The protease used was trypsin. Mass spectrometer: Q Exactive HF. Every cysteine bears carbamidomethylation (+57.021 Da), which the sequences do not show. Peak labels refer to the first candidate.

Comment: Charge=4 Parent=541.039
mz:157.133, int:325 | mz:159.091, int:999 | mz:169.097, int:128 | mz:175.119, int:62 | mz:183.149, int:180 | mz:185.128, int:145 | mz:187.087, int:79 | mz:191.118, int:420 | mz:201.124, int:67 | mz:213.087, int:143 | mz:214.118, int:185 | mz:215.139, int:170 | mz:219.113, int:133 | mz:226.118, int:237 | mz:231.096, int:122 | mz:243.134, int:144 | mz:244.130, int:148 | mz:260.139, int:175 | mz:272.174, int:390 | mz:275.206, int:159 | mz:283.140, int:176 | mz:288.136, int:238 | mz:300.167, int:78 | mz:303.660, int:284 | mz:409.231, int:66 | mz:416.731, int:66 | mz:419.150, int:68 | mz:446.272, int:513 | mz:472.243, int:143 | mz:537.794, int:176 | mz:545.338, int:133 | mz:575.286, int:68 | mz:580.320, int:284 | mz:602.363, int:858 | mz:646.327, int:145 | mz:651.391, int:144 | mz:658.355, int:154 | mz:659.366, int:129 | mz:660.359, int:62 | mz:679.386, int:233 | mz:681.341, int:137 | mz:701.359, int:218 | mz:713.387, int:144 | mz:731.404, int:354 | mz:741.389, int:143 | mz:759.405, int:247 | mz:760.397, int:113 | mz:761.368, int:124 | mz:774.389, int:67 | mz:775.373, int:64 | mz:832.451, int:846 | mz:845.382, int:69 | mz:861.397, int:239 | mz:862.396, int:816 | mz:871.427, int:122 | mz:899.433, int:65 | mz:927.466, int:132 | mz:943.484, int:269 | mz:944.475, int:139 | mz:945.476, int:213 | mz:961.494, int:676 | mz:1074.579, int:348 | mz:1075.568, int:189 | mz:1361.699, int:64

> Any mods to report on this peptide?
No modification to report.

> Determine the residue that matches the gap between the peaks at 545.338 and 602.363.
Delta = 57.025; match: glycine (G) (residue mass 57.021).

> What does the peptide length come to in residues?
Residue count: 20.

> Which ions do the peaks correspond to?
- 275.21: y2
- 446.27: y4
- 545.34: y5
- 602.36: y6
- 731.40: y7
- 832.45: y8
- 416.73: y8^2
- 961.49: y9
- 1074.58: y10
- 537.79: y10^2
- 1361.70: y12
- 214.12: b3
- 701.36: b7
- 713.39: y7-H2O
- 943.48: y9-H2O
- 944.48: y9-NH3
- 472.24: y9-H2O^2
- 157.13: int AI-CO
- 185.13: int AI
- 201.12: int VT
- 213.09: int ET-H2O
- 215.14: int LE-CO
- 231.10: int ET
- 243.13: int LE
- 244.13: int DK
- 260.14: int TW-CO
- 288.14: int TW
- 300.17: int GNK
- 159.09: immonium W

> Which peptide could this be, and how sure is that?
AAAIDKMVTWLETEGVGNKK [very high]